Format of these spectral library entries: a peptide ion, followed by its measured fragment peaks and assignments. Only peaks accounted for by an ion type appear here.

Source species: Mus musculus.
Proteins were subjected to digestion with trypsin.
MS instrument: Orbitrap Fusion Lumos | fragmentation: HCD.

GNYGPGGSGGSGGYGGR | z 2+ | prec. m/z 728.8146
<pre>
136.075 (rel. int. 274) immonium Y
172.071 (rel. int. 242) b2
175.118 (rel. int. 86) y1
289.165 (rel. int. 95) y3
318.108 (rel. int. 111) b3-17
375.131 (rel. int. 172) b4-17
529.212 (rel. int. 90) b6-17
533.239 (rel. int. 999) y13^2+
552.741 (rel. int. 85) y14-18^2+
561.751 (rel. int. 510) y14^2+
566.271 (rel. int. 149) y6
653.298 (rel. int. 175) y7
710.329 (rel. int. 118) y8
720.313 (rel. int. 155) p-17^2+
767.345 (rel. int. 496) y9
854.375 (rel. int. 297) y10
911.398 (rel. int. 343) y11
968.419 (rel. int. 216) y12
1065.473 (rel. int. 621) y13
1122.488 (rel. int. 392) y14
</pre>
Match confidence: 0.99

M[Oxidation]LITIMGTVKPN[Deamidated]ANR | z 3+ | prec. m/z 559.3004
<pre>
175.118 (rel. int. 172) y1
187.143 (rel. int. 227) int. IT-28
215.138 (rel. int. 221) int. IT
233.131 (rel. int. 874) a2
261.126 (rel. int. 329) b2
310.211 (rel. int. 271) b3-64
360.198 (rel. int. 501) y3
374.210 (rel. int. 332) b3
475.227 (rel. int. 125) y4
479.262 (rel. int. 236) y9^2+
537.968 (rel. int. 133) p-64^3+
544.780 (rel. int. 438) y10^2+
572.280 (rel. int. 999) y5
601.321 (rel. int. 265) y11^2+
651.848 (rel. int. 691) y12^2+
699.378 (rel. int. 144) y13-18^2+
700.375 (rel. int. 240) y6
708.393 (rel. int. 342) y13^2+
799.444 (rel. int. 157) y7
957.517 (rel. int. 341) y9
1088.556 (rel. int. 254) y10
</pre>
Match confidence: 0.95

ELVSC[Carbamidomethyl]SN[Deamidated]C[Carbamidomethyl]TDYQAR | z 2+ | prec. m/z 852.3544
<pre>
175.118 (rel. int. 203) y1
215.139 (rel. int. 656) a2
225.123 (rel. int. 231) b2-18
243.133 (rel. int. 947) b2
246.156 (rel. int. 250) y2
248.069 (rel. int. 246) int. SC[Carbamidomethyl]
374.212 (rel. int. 209) y3
537.277 (rel. int. 274) y4
652.304 (rel. int. 185) y5
753.359 (rel. int. 356) y6
913.388 (rel. int. 460) y7
1028.414 (rel. int. 615) y8
1115.448 (rel. int. 999) y9
1362.511 (rel. int. 637) y11
</pre>
Match confidence: 0.99

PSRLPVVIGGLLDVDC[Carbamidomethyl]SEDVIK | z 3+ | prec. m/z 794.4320
<pre>
130.086 (rel. int. 183) y1-17
147.112 (rel. int. 251) y1
228.134 (rel. int. 378) int. IGG
375.239 (rel. int. 234) b7^2+
488.798 (rel. int. 650) b10^2+
545.342 (rel. int. 361) b11^2+
650.402 (rel. int. 251) b6
659.401 (rel. int. 413) b13^2+
690.372 (rel. int. 214) y6
749.471 (rel. int. 931) b7
850.389 (rel. int. 307) y7
862.547 (rel. int. 482) b8
965.428 (rel. int. 999) y8
976.595 (rel. int. 920) b10
1089.681 (rel. int. 467) b11
1179.522 (rel. int. 983) y10
1292.602 (rel. int. 333) y11
</pre>
Match confidence: 0.99

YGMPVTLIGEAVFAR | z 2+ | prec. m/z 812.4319
<pre>
136.075 (rel. int. 107) immonium Y
169.133 (rel. int. 382) int. PV-28
197.128 (rel. int. 315) int. PV
221.092 (rel. int. 226) b2
280.166 (rel. int. 126) int. PVT-18
298.176 (rel. int. 242) int. PVT
411.259 (rel. int. 272) int. PVTL
563.331 (rel. int. 177) y5
636.866 (rel. int. 151) y12^2+
692.371 (rel. int. 160) y6
749.393 (rel. int. 999) y7
862.479 (rel. int. 709) y8
975.566 (rel. int. 412) y9
1076.614 (rel. int. 731) y10
1175.677 (rel. int. 231) y11
1272.734 (rel. int. 661) y12
</pre>
Match confidence: 0.99